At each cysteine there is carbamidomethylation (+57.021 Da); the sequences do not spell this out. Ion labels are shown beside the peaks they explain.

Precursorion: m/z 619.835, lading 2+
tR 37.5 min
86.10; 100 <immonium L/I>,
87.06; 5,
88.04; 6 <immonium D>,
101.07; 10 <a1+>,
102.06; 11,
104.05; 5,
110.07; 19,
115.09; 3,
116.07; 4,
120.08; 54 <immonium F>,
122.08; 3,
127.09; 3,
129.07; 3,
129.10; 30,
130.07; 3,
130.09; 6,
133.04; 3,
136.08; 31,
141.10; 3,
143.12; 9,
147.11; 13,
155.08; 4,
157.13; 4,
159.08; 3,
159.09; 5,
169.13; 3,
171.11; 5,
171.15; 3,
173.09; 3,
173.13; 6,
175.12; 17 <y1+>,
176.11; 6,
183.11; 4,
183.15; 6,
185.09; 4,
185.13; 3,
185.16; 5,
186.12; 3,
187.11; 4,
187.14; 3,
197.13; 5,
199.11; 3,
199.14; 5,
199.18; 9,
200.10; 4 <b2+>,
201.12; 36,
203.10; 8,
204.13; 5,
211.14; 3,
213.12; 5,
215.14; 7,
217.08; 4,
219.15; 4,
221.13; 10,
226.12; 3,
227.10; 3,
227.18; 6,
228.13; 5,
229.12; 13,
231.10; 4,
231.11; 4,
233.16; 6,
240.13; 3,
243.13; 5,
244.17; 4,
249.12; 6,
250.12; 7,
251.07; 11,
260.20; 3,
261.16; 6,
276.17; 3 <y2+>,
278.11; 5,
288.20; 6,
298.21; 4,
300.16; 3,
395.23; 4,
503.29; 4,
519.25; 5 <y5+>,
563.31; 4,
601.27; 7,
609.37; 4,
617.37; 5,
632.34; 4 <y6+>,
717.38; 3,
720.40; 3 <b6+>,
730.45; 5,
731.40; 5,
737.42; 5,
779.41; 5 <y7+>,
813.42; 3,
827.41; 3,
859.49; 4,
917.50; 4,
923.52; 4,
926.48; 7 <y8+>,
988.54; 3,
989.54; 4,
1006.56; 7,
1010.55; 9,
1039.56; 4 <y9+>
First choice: QAIFFIGDATR, fair, 70%; alternatively DLSSVQTLFTK, speculative, 10%
More than one sequence is compatible with the scan.

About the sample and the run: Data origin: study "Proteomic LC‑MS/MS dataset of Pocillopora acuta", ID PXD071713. The biological material was derived from Pocillopora acuta. The sample: material: whole larvae (pool of 10); time: stage 4 settler. Cleavage enzyme: trypsin. For these measurements the instrument was Q Exactive HF and fragmentation was done by HCD.